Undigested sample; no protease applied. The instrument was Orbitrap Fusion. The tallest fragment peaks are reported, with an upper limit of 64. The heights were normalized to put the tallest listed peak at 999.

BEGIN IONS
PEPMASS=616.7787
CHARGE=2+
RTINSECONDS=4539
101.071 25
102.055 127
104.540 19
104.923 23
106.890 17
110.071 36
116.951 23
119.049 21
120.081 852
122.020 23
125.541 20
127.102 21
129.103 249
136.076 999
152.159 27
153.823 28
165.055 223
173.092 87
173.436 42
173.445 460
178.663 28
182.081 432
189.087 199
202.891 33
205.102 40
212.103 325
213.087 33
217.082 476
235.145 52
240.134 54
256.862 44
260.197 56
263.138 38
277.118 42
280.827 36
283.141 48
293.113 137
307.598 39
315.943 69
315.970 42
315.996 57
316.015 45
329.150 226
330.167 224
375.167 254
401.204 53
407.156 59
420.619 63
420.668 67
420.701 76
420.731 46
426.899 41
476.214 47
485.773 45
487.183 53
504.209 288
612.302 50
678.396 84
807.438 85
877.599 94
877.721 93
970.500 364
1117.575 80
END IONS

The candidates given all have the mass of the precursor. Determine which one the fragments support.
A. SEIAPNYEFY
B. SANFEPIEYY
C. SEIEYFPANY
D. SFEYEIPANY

Option A, SEIAPNYEFY.

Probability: 0.99
Fragment assignments: y1 at 182.081, y2 at 329.150, b2 at 217.082, b3 at 330.167, b4 at 401.204, b6 at 612.302, a2 at 189.087, int(PN) at 212.103, int(EF) at 277.118, int(APN) at 283.141, int(YE) at 293.113, int(PNY) at 375.167, int(NYE) at 407.156, int(PNYE) at 504.209, imm. E at 102.055, imm. F at 120.081, imm. Y at 136.076